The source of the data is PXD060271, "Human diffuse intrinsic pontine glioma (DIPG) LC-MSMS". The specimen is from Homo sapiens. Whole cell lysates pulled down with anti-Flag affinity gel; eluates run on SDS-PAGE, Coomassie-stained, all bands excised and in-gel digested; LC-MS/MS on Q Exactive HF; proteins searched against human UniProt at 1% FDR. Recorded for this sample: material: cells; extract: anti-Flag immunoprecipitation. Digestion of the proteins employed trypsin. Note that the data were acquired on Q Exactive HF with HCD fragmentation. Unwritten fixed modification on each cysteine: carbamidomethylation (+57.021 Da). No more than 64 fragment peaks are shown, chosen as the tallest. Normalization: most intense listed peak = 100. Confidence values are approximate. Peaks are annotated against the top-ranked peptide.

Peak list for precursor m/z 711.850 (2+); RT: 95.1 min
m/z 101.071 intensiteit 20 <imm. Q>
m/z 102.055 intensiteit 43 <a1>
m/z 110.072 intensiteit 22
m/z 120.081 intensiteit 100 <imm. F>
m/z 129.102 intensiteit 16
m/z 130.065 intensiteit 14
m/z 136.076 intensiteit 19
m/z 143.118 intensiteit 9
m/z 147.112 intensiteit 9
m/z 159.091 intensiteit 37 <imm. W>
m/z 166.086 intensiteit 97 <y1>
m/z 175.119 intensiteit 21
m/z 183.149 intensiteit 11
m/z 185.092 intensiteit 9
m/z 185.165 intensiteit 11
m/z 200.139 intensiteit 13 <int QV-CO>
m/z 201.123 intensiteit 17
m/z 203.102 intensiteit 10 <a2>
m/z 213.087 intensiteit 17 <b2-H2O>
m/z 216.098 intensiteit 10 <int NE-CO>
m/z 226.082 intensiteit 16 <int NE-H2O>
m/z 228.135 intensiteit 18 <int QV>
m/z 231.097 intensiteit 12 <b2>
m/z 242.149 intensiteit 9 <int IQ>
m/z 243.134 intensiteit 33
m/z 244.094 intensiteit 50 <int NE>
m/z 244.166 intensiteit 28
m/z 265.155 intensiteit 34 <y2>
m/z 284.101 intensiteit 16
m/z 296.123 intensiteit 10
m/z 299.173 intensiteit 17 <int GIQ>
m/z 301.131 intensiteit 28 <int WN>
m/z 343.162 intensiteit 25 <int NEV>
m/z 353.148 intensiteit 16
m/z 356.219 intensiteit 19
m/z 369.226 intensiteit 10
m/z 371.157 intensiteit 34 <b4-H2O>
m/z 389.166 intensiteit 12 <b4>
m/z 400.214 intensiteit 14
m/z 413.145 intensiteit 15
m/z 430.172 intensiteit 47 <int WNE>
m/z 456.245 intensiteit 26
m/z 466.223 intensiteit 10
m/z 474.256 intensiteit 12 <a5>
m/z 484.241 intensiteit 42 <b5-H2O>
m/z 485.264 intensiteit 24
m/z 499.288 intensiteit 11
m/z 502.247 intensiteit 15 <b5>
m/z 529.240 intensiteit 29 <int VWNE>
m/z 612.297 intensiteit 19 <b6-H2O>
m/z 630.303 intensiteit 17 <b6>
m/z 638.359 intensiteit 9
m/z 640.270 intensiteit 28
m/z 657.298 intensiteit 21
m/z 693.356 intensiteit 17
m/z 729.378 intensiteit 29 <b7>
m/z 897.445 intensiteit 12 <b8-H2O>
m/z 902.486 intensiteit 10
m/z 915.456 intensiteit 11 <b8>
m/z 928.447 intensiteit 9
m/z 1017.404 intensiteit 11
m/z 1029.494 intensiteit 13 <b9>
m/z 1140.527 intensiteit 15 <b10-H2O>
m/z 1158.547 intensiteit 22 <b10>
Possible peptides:
1. ETTGIQVWNEVF 0.99
Modified residues: none
Chemical formula: C65H95N15O21
Theoretical neutral mass: 1421.6827 Da
Matched intensity: 64%
Bond coverage: 9 of 11
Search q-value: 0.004
Protein: Atlastin-2 (ATL2, Q8NHH9)
Protein positions: 146-157
Termini: one end was not made by the enzyme
Residues the ladder does not order: E1-T2, T3-G4